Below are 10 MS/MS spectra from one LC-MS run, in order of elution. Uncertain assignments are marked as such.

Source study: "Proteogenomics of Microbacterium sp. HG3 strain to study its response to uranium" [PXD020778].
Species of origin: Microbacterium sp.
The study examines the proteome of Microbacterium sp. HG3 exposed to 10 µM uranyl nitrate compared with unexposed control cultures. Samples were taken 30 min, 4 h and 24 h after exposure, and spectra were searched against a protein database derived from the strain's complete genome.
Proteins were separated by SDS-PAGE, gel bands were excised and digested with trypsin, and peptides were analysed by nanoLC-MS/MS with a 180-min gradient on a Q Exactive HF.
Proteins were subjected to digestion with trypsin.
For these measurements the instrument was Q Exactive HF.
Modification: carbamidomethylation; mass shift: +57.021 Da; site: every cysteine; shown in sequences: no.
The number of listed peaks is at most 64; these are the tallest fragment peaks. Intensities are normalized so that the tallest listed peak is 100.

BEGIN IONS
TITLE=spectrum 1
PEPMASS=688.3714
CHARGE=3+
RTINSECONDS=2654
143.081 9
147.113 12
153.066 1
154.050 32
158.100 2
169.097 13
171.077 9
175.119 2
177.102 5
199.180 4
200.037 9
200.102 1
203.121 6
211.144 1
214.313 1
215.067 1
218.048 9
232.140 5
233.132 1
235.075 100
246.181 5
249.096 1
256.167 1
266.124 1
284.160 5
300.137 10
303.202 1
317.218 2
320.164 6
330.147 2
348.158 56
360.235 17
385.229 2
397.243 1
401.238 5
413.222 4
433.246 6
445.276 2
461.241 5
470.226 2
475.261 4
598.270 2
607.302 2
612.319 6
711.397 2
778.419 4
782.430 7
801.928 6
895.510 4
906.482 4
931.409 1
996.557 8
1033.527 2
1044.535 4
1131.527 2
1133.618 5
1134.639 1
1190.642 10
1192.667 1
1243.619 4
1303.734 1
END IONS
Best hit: SM[Oxidation]IIPAMLGHTIAVHDGRK
Estimated probability: 99%
PTMs: oxidation on M2
Neutral mass: 2062.092 Da
Order taken from the database: S1-M2, P5-M7, G17-R18
Marked peaks:
147.113,y1
169.097,internal PA
171.077,b2-CH4SO
211.144,internal IP
235.075,b2
284.160,b3-CH4SO
300.137,internal PAM
320.164,a3
330.147,b3-H2O
348.158,b3
360.235,y3
397.243,b4-CH4SO
413.222,internal IPAM
433.246,a4
461.241,b4
475.261,y4
607.302,internal PAMLGH
612.319,y5
711.397,y6
782.430,y7
801.928,y15++
895.510,y8
996.557,y9
1133.618,y10
1190.642,y11
1303.734,y12
Probably co-isolated: GFQHQFWQAVK [z=2] - y2 246.181, y3 317.218, y4 445.276, b5 598.270, y6 778.419, y7 906.482

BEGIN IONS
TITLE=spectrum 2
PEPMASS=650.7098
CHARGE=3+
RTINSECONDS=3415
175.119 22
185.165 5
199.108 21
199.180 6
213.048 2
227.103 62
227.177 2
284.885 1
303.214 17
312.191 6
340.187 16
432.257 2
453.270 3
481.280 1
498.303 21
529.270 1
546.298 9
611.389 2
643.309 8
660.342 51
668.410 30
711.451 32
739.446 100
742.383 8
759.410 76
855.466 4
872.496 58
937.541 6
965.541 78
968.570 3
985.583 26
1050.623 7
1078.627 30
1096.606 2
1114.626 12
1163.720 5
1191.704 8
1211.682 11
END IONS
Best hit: RLIDLGAPEIIVNNEKR
Estimated probability: 99%
PTMs: none
Neutral mass: 1949.108 Da
Order taken from the database: R1-D4
Marked peaks:
175.119,y1
199.108,internal PE-CO
199.180,internal LI-CO
227.103,internal PE
227.177,internal LI
303.214,y2
340.187,internal PEI
432.257,y3
453.270,internal PEII
481.280,b4-NH3
498.303,b4
529.270,y4-NH3
546.298,y4
611.389,b5
643.309,y5-NH3
660.342,y5
668.410,b6
711.451,a7
739.446,b7
742.383,y6-NH3
759.410,y6
855.466,y7-NH3
872.496,y7
937.541,a9
965.541,b9
985.583,y8
1078.627,b10
1096.606,y9-H2O
1114.626,y9
1163.720,a11
1191.704,b11
1211.682,y10

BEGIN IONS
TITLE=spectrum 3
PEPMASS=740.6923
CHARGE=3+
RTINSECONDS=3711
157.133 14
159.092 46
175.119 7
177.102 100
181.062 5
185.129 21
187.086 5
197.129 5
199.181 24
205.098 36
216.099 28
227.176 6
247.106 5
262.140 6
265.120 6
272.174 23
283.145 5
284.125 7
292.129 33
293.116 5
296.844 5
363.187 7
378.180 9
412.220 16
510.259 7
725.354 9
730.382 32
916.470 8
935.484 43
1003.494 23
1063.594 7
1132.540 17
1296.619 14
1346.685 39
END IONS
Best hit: GFSQSGFYPADKPISQFTDK
Estimated probability: 90%
PTMs: none
Neutral mass: 2219.055 Da
Order taken from the database: G1-F2, Q4-Y8, P9-D11, P13-I14, S15-Q16, D19-K20
Marked peaks:
177.102,a2
187.086,b2-H2O
205.098,b2
216.099,internal SQ
262.140,y2
284.125,internal PAD
292.129,b3
363.187,y3
412.220,internal PADK
510.259,y4
725.354,y6
935.484,y8
1063.594,y9
1346.685,y12

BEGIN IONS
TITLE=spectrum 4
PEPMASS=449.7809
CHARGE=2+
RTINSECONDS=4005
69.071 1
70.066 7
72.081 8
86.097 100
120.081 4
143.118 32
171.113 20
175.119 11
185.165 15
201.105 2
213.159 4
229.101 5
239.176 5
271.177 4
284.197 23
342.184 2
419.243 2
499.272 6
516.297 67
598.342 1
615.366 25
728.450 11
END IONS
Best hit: GLIVPMIR
Estimated probability: 99%
PTMs: none
Neutral mass: 897.547 Da
Order taken from the database: G1-L2, M6-I7
Marked peaks:
70.066,imm P
72.081,imm V
86.097,imm L/I
143.118,a2
171.113,b2
175.119,y1
185.165,internal IV-CO
201.105,internal PM-CO
213.159,internal IV
229.101,internal PM
271.177,y2-NH3
284.197,b3
342.184,internal PMI
419.243,y3
499.272,y4-NH3
516.297,y4
598.342,y5-NH3
615.366,y5
728.450,y6

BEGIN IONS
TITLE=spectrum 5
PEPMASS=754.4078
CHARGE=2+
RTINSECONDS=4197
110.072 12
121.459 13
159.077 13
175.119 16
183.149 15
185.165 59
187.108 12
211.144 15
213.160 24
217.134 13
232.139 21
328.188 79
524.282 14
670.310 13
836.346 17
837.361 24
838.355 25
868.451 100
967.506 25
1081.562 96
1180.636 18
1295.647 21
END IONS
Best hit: VLDVNVTGTFVTSR
Estimated probability: 90%
PTMs: none
Neutral mass: 1506.801 Da
Order taken from the database: V1-L2, N5-V6, T7-S13
Marked peaks:
159.077,internal TG
175.119,y1
185.165,a2
213.160,b2
328.188,b3
868.451,y8
1081.562,y10
1180.636,y11
1295.647,y12

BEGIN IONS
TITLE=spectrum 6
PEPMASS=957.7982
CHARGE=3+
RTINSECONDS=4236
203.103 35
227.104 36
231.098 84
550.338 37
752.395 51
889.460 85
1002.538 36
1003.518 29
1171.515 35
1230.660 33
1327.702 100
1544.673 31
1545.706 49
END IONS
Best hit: TESPQDLRDEPFEPEVLHSDLVYR
Estimated probability: 90%
PTMs: none
Neutral mass: 2870.373 Da
Order taken from the database: T1-E2, S3-E10, P11-E13, E15-V16, S19-D20, L21-R24
Marked peaks:
203.103,a2
227.104,internal EP
231.098,b2
550.338,y4
752.395,y6
889.460,y7
1002.538,y8
1171.515,b10
1230.660,y10
1327.702,y11
1544.673,b13

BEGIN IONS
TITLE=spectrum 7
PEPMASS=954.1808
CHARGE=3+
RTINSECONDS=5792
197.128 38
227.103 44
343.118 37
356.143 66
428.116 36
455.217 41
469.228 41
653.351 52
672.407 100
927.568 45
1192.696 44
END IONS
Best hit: VPEEIALIGFDDVAQAHQGVVPLTSVR
Estimated probability: 60%
Neutral mass: 2859.521 Da
Marked peaks:
197.128,b2
227.103,internal PE
455.217,b4
653.351,internal PEEIAL
672.407,y6
927.568,y9
1192.696,y11

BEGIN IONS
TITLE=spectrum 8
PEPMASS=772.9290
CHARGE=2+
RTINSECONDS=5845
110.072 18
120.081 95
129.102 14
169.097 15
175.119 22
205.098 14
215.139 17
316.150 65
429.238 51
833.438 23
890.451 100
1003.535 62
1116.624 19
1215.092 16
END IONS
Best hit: TDVLILGGTGWLSGR
Estimated probability: 90%
PTMs: none
Neutral mass: 1543.843 Da
Order taken from the database: T1-V3, G8-G14
Marked peaks:
175.119,y1
316.150,b3
429.238,b4
833.438,y8
890.451,y9
1003.535,y10
1116.624,y11

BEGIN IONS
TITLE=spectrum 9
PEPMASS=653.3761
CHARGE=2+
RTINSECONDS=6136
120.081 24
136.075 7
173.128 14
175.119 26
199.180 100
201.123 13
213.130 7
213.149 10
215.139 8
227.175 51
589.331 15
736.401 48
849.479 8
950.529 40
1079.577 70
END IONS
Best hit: LIETLFAELTR
Estimated probability: 99%
PTMs: none
Neutral mass: 1304.738 Da
Order taken from the database: A7-T10
Marked peaks:
120.081,imm F
175.119,y1
199.180,a2
215.139,internal TL
227.175,b2
589.331,y5
736.401,y6
849.479,y7
950.529,y8
1079.577,y9

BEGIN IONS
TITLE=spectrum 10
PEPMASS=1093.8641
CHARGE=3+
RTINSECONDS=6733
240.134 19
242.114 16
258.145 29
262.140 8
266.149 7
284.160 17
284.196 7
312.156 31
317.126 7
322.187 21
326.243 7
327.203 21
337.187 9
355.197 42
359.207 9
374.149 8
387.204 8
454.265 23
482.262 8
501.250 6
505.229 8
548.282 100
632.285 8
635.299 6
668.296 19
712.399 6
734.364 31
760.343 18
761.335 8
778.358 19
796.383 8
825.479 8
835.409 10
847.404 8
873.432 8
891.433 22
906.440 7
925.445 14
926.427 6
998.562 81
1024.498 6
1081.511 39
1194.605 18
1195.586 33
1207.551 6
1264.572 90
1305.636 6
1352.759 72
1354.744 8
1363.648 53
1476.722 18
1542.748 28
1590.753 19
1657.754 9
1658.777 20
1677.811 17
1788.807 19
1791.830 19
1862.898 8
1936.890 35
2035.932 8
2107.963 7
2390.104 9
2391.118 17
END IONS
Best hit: VGTFGGMQIPSVAVFMDGYQLGVEKYNEDK
Estimated probability: 90%
PTMs: none
Neutral mass: 3278.570 Da
Order taken from the database: G2-T3, F4-Q8, P10-F15, G18-Q20, V23-E24, N27-E28, D29-K30
Marked peaks:
240.134,b3-H2O
258.145,b3
262.140,y2
266.149,internal PSV-H2O
284.160,internal PSV
317.126,internal GMQ
355.197,internal PSVA
374.149,y3-NH3
387.204,b4-H2O
454.265,internal PSVAV
501.250,b6-H2O
505.229,y4
632.285,b7-H2O
668.296,y5
734.364,y12-H2O++
760.343,b8-H2O
761.335,b8-NH3
778.358,b8
796.383,y6
873.432,b9-H2O
891.433,b9
1024.498,y8
1081.511,y9
1194.605,y10
1305.636,y11-NH3
1542.748,y13
1590.753,y29++
1657.754,y14
1788.807,y15
Probably co-isolated: VLIANSNLVGDWATWPEFR [z=2] - y2 322.187, b3 326.243, y4 548.282, b7 712.399, y6 835.409, y9 1207.551, y10 1264.572, y11 1363.648, y12 1476.722, y14 1677.811, y16 1862.898